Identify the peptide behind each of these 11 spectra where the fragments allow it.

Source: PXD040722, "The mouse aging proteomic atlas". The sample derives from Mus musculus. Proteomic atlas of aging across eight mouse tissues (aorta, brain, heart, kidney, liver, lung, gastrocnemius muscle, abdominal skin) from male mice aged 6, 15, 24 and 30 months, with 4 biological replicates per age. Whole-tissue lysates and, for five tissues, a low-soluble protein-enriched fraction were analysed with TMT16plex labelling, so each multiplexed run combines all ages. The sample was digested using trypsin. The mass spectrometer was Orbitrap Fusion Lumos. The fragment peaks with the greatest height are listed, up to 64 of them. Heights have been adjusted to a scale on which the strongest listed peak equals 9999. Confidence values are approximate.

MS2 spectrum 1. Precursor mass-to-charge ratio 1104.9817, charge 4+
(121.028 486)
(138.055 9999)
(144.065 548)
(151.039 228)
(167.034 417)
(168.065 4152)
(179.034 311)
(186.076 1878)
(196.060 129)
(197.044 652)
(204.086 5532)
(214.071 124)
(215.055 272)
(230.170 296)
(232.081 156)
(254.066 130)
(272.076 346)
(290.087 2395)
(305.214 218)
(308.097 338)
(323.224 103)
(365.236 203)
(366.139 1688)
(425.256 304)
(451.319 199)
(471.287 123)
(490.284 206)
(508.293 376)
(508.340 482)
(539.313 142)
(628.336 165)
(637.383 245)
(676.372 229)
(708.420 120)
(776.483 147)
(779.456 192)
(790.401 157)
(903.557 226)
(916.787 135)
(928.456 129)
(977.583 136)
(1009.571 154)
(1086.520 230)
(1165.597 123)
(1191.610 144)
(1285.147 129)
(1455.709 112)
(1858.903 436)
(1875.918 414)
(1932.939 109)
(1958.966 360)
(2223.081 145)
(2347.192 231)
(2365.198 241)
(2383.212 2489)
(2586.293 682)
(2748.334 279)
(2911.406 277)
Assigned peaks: nothing assigned
Sequence: no reliable match

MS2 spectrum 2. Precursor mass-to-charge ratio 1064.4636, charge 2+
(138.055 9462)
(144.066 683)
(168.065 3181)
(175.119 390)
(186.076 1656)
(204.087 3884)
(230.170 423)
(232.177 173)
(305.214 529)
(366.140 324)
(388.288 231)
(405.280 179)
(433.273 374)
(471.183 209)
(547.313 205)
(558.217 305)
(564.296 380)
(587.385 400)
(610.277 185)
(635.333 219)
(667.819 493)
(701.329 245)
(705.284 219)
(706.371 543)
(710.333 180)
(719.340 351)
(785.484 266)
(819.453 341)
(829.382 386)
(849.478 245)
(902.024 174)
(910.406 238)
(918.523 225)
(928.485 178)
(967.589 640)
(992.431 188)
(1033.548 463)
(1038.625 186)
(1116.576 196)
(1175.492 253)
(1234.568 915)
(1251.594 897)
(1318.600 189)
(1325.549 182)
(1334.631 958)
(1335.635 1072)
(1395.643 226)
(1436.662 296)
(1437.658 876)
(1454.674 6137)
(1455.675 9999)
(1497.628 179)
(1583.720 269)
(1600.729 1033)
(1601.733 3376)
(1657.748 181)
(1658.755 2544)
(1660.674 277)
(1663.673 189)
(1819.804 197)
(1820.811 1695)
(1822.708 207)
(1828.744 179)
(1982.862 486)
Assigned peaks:
| m/z | ion |
|---|---|
| 175.119 | y1 |
| 471.183 | y3 |
| 558.217 | y4 |
| 705.284 | y5 |
| 433.273 | b1 |
| 547.313 | b2 |
| 928.485 | b5 |
| 405.280 | a1 |
| 138.055 | oxonium HexNAc fragment |
| 144.066 | oxonium HexNAc fragment |
| 168.065 | oxonium HexNAc-2H2O |
| 186.076 | oxonium HexNAc-H2O |
| 204.087 | oxonium HexNAc |
| 366.140 | oxonium HexHexNAc |
| 829.382 | Y2(2+) |
| 910.406 | Y3(2+) |
| 1251.594 | Y0 |
| 1454.674 | Y1 |
| 1600.729 | Y1+Fuc |
| 1657.748 | Y2 |
| 1819.804 | Y3 |
| 305.214 | cleaved tag |
| 1455.675 | Y1 iso1 |
Sequence: [+304.2071]-QN[+876.3223]FSFC[+45.9877]R
Match probability: 0.90
Taxon: Mus musculus

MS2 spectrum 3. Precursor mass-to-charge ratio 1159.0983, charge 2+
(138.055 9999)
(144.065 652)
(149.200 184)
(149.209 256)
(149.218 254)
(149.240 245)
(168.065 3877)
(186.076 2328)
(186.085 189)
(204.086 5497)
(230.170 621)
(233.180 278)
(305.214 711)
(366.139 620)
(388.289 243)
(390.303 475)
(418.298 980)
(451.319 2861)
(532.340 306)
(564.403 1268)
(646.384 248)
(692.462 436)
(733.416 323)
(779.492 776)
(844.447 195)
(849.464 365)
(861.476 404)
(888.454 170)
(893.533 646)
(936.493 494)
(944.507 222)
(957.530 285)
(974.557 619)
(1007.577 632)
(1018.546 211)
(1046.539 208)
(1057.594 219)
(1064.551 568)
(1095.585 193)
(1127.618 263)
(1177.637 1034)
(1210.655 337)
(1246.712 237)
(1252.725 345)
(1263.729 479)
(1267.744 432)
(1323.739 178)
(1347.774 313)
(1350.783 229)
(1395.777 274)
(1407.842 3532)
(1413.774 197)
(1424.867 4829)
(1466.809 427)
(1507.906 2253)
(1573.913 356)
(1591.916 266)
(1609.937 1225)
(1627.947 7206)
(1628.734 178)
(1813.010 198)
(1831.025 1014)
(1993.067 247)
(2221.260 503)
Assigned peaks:
| m/z | ion |
|---|---|
| 451.319 | y1 |
| 564.403 | y2 |
| 692.462 | y3 |
| 779.492 | y4 |
| 893.533 | y5 |
| 1007.577 | y6 |
| 418.298 | b1 |
| 532.340 | b2 |
| 646.384 | b3 |
| 733.416 | b4 |
| 861.476 | b5 |
| 974.557 | b6 |
| 844.447 | b5-NH3 |
| 957.530 | b6-NH3 |
| 390.303 | a1 |
| 138.055 | oxonium HexNAc fragment |
| 144.065 | oxonium HexNAc fragment |
| 168.065 | oxonium HexNAc-2H2O |
| 186.076 | oxonium HexNAc-H2O |
| 204.086 | oxonium HexNAc |
| 366.139 | oxonium HexHexNAc |
| 1424.867 | Y0 |
| 1627.947 | Y1 |
| 1831.025 | Y2 |
| 1993.067 | Y3 |
| 305.214 | cleaved tag |
Sequence: [TMTpro]-LN[Glycan:HexNAc2Hex3]NSQIK[TMTpro]
Match probability: 0.90
Explained intensity: 72%; Taxon: Mus musculus

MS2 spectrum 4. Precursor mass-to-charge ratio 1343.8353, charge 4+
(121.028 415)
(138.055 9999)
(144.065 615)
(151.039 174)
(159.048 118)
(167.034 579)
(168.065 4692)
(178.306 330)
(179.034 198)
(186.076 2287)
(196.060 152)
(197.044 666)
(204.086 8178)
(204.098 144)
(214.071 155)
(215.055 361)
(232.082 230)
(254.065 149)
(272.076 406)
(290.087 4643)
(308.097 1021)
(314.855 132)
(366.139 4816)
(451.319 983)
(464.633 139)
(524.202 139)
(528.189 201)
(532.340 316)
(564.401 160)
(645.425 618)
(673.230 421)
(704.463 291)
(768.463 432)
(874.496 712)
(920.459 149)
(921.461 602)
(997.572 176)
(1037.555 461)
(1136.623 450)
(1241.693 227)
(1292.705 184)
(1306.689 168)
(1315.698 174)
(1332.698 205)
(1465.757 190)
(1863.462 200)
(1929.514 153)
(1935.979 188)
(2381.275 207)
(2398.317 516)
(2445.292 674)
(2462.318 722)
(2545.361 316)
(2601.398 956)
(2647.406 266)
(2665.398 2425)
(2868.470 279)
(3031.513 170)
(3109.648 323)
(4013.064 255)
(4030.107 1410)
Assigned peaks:
| m/z | ion |
|---|---|
| 451.319 | y1 |
| 564.401 | y2 |
| 768.463 | y4 |
| 997.572 | y6 |
| 532.340 | b2 |
| 645.425 | b3 |
| 874.496 | b5 |
| 1037.555 | b6 |
| 1136.623 | b7 |
| 1465.757 | b10 |
| 704.463 | y4-CH4SO |
| 138.055 | oxonium HexNAc fragment |
| 144.065 | oxonium HexNAc fragment |
| 168.065 | oxonium HexNAc-2H2O |
| 186.076 | oxonium HexNAc-H2O |
| 204.086 | oxonium HexNAc |
| 290.087 | oxonium NeuGc-H2O |
| 308.097 | oxonium NeuGc |
| 366.139 | oxonium HexHexNAc |
| 528.189 | oxonium Hex2HexNAc |
| 2462.318 | Y0 |
| 2665.398 | Y1 |
| 2868.470 | Y2 |
Sequence: [TMTpro]-NLINDYVSN[Glycan:HexNAc5Hex6NeuGc3]QTQGM[Oxidation]IK[TMTpro] isolated at M+1
Match probability: 0.90
Explained intensity: 78%; Taxon: Mus musculus

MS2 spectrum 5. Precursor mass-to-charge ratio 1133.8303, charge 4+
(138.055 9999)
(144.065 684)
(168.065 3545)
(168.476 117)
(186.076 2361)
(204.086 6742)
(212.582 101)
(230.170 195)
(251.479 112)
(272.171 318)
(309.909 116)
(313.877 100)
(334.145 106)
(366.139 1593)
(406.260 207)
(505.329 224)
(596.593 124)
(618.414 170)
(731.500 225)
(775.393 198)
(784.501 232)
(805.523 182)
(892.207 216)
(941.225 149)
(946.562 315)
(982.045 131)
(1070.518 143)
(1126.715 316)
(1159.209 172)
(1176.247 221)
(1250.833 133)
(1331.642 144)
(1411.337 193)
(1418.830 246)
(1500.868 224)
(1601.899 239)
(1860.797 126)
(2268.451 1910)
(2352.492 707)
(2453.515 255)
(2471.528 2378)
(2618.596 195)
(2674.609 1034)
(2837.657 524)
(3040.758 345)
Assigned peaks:
| m/z | ion |
|---|---|
| 272.171 | y2 |
| 805.523 | y4 |
| 406.260 | b1 |
| 505.329 | b2 |
| 618.414 | b3 |
| 731.500 | b4 |
| 1250.833 | b6 |
| 138.055 | oxonium HexNAc fragment |
| 144.065 | oxonium HexNAc fragment |
| 168.065 | oxonium HexNAc-2H2O |
| 186.076 | oxonium HexNAc-H2O |
| 204.086 | oxonium HexNAc |
| 366.139 | oxonium HexHexNAc |
| 892.207 | Y2(3+) |
| 1418.830 | Y3(2+) |
| 2268.451 | Y0 |
| 2471.528 | Y1 |
| 2674.609 | Y2 |
Sequence: [TMTpro]-TVLISK[TMTpro]NVTK[TMTpro]PR plus an N-glycan near 2264 Da; its composition is open
Match probability: 0.90

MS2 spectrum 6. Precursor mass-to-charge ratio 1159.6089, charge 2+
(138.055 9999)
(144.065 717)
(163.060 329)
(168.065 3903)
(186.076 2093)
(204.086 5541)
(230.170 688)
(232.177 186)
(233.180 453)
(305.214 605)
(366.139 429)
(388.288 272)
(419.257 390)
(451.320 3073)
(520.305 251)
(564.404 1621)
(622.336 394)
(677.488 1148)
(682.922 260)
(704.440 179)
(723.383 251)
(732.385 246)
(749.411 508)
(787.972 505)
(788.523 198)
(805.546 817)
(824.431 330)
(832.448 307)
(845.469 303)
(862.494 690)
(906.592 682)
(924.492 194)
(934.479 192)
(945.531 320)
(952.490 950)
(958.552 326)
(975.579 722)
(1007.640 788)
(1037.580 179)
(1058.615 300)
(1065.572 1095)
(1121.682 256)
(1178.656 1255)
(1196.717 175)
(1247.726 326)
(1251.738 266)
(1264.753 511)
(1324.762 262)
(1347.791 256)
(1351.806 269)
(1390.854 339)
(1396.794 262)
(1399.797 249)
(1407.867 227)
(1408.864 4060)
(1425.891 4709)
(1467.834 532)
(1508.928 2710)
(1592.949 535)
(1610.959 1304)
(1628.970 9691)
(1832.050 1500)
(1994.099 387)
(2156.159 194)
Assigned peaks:
| m/z | ion |
|---|---|
| 451.320 | y1 |
| 564.404 | y2 |
| 677.488 | y3 |
| 805.546 | y4 |
| 906.592 | y5 |
| 1007.640 | y6 |
| 419.257 | b1 |
| 520.305 | b2 |
| 749.411 | b4 |
| 862.494 | b5 |
| 975.579 | b6 |
| 788.523 | y4-NH3 |
| 732.385 | b4-NH3 |
| 845.469 | b5-NH3 |
| 958.552 | b6-NH3 |
| 138.055 | oxonium HexNAc fragment |
| 144.065 | oxonium HexNAc fragment |
| 168.065 | oxonium HexNAc-2H2O |
| 186.076 | oxonium HexNAc-H2O |
| 204.086 | oxonium HexNAc |
| 366.139 | oxonium HexHexNAc |
| 1425.891 | Y0 |
| 1628.970 | Y1 |
| 1832.050 | Y2 |
| 1994.099 | Y3 |
| 2156.159 | Y4 |
| 305.214 | cleaved tag |
Sequence: [TMTpro]-N[Glycan:HexNAc2Hex3]TTQLLK[TMTpro]
Match probability: 0.90
Explained intensity: 71%; Taxon: Mus musculus

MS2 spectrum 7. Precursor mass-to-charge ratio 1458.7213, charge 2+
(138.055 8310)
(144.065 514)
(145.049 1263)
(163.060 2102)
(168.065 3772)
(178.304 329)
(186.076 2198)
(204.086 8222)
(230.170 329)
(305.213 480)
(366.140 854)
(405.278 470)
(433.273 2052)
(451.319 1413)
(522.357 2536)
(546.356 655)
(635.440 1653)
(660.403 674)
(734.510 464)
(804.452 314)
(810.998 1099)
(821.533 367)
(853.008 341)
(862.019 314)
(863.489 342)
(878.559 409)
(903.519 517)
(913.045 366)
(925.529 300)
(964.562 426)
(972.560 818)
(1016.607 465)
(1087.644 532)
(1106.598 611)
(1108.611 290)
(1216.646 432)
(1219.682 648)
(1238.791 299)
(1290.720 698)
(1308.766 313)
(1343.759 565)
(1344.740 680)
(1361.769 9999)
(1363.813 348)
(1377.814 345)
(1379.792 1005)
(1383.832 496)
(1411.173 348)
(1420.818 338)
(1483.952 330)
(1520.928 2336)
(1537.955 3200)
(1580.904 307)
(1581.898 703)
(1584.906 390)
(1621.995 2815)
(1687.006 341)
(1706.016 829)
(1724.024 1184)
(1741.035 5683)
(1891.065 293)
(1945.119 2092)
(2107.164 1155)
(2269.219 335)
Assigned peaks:
| m/z | ion |
|---|---|
| 451.319 | y1 |
| 522.357 | y2 |
| 635.440 | y3 |
| 734.510 | y4 |
| 821.533 | y5 |
| 878.559 | y6 |
| 433.273 | b1 |
| 546.356 | b2 |
| 660.403 | b3 |
| 804.452 | b5 |
| 903.519 | b6 |
| 1016.607 | b7 |
| 1087.644 | b8 |
| 405.278 | a1 |
| 138.055 | oxonium HexNAc fragment |
| 144.065 | oxonium HexNAc fragment |
| 168.065 | oxonium HexNAc-2H2O |
| 186.076 | oxonium HexNAc-H2O |
| 204.086 | oxonium HexNAc |
| 366.140 | oxonium HexHexNAc |
| 972.560 | Y2(2+) |
| 1537.955 | Y0 |
| 1741.035 | Y1 |
| 305.213 | cleaved tag |
Sequence: [TMTpro]-QLN[Glycan:HexNAc2Hex6]GSVIAK[TMTpro]
Match probability: 0.90
Explained intensity: 55%; Taxon: Mus musculus

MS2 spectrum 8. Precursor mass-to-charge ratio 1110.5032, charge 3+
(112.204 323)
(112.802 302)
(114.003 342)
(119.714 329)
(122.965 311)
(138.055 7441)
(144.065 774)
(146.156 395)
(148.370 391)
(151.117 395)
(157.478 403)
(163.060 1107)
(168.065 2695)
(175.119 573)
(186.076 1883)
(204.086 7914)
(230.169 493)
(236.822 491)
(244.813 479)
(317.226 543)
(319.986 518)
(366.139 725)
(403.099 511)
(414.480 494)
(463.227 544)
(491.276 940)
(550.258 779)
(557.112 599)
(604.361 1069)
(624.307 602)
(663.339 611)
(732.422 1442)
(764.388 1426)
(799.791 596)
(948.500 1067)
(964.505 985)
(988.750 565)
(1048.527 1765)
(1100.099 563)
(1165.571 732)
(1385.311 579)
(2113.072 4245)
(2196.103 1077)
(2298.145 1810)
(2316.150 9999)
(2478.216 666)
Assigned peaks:
| m/z | ion |
|---|---|
| 175.119 | y1 |
| 463.227 | y4 |
| 550.258 | y5 |
| 663.339 | y6 |
| 764.388 | y7 |
| 964.505 | y9 |
| 1165.571 | y11 |
| 491.276 | b2 |
| 604.361 | b3 |
| 732.422 | b4 |
| 948.500 | b6 |
| 138.055 | oxonium HexNAc fragment |
| 144.065 | oxonium HexNAc fragment |
| 168.065 | oxonium HexNAc-2H2O |
| 186.076 | oxonium HexNAc-H2O |
| 204.086 | oxonium HexNAc |
| 366.139 | oxonium HexHexNAc |
| 2113.072 | Y0 |
| 2316.150 | Y1 |
Sequence: [TMTpro]-GELQSEN[Glycan:HexNAc2Hex5]SSLTLSSSNR
Match probability: 0.90
Explained intensity: 73%; Taxon: Mus musculus

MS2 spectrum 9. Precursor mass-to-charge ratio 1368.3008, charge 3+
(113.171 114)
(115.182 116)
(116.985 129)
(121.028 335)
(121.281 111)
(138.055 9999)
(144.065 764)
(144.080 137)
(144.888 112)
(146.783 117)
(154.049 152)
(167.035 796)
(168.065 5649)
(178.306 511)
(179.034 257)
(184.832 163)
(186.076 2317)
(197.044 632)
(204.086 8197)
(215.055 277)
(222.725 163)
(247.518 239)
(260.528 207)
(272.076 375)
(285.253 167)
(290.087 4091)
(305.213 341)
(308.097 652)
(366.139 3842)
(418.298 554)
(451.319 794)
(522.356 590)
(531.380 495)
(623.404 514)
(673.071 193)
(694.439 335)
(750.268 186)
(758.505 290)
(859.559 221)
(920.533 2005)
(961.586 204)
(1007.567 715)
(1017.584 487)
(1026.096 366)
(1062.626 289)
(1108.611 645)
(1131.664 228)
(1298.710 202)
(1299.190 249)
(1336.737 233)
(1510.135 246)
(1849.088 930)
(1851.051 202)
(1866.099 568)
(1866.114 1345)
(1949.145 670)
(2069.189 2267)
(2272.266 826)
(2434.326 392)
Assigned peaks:
| m/z | ion |
|---|---|
| 451.319 | y1 |
| 522.356 | y2 |
| 623.404 | y3 |
| 694.439 | y4 |
| 920.533 | y6 |
| 1007.567 | y7 |
| 1108.611 | y8 |
| 418.298 | b1 |
| 531.380 | b2 |
| 758.505 | b4 |
| 859.559 | b5 |
| 138.055 | oxonium HexNAc fragment |
| 144.065 | oxonium HexNAc fragment |
| 168.065 | oxonium HexNAc-2H2O |
| 186.076 | oxonium HexNAc-H2O |
| 204.086 | oxonium HexNAc |
| 290.087 | oxonium NeuGc-H2O |
| 308.097 | oxonium NeuGc |
| 366.139 | oxonium HexHexNAc |
| 1866.114 | Y0 |
| 2069.189 | Y1 |
| 2272.266 | Y2 |
| 2434.326 | Y3 |
| 305.213 | cleaved tag |
Sequence: [TMTpro]-LLN[Glycan:HexNAc4Hex5NeuGc2]LTSPEATAK[TMTpro]
Match probability: 0.90
Explained intensity: 82%; Taxon: Mus musculus

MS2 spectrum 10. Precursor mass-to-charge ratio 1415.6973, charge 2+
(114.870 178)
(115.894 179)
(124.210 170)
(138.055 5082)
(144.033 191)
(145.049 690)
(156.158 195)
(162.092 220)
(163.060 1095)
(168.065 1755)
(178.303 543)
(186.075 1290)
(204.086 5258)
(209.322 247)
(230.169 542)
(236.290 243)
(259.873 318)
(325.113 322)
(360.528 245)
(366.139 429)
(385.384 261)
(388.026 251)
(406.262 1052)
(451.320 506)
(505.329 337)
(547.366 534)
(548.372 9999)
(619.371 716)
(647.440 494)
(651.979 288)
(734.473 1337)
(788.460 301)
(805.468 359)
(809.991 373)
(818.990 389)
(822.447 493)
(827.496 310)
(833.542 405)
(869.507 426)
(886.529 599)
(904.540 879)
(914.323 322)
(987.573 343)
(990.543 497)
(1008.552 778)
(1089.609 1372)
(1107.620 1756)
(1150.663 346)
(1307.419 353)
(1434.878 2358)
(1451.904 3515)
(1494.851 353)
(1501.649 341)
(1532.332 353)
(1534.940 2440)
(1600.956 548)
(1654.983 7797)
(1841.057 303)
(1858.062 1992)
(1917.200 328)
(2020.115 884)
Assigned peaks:
| m/z | ion |
|---|---|
| 451.320 | y1 |
| 548.372 | y2 |
| 647.440 | y3 |
| 734.473 | y4 |
| 833.542 | y5 |
| 406.262 | b1 |
| 505.329 | b2 |
| 619.371 | b3 |
| 805.468 | b5 |
| 904.540 | b6 |
| 886.529 | b6-H2O |
| 138.055 | oxonium HexNAc fragment |
| 168.065 | oxonium HexNAc-2H2O |
| 186.075 | oxonium HexNAc-H2O |
| 204.086 | oxonium HexNAc |
| 366.139 | oxonium HexHexNAc |
| 1451.904 | Y0 |
| 1654.983 | Y1 |
| 1858.062 | Y2 |
| 2020.115 | Y3 |
Sequence: [TMTpro]-TVN[Glycan:HexNAc2Hex6]VSVPK[TMTpro]
Match probability: 0.90
Explained intensity: 67%; Taxon: Mus musculus

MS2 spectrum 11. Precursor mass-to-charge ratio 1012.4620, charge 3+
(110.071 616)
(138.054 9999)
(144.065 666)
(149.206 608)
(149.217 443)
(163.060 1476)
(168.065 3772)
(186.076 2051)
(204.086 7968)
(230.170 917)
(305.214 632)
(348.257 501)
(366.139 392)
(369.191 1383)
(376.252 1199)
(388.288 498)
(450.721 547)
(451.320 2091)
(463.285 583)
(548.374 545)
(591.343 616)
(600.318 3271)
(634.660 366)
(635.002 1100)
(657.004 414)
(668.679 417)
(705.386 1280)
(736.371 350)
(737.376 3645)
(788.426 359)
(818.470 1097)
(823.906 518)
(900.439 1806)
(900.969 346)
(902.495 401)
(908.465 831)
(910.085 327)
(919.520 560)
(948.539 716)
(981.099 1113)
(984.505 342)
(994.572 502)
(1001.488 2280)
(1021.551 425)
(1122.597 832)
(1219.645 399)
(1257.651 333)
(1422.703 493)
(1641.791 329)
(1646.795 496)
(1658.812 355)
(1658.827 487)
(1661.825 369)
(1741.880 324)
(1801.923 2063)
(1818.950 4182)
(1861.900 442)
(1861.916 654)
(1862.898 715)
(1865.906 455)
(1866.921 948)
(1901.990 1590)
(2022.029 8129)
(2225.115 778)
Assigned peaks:
| m/z | ion |
|---|---|
| 451.320 | y1 |
| 600.318 | y2 |
| 737.376 | y3 |
| 369.191 | y3(2+) |
| 900.439 | y4 |
| 450.721 | y4(2+) |
| 1001.488 | y5 |
| 376.252 | b1 |
| 463.285 | b2 |
| 591.343 | b3 |
| 705.386 | b4 |
| 818.470 | b5 |
| 919.520 | b6 |
| 1219.645 | b8 |
| 902.495 | b6-NH3 |
| 348.257 | a1 |
| 138.054 | oxonium HexNAc fragment |
| 144.065 | oxonium HexNAc fragment |
| 168.065 | oxonium HexNAc-2H2O |
| 186.076 | oxonium HexNAc-H2O |
| 204.086 | oxonium HexNAc |
| 366.139 | oxonium HexHexNAc |
| 1818.950 | Y0 |
| 2022.029 | Y1 |
| 2225.115 | Y2 |
| 110.071 | immonium H |
| 305.214 | cleaved tag |
Sequence: [+304.2071]-ASQN[+1216.4229]ITYHC[+45.9877]K[+304.2071]
Match probability: 0.90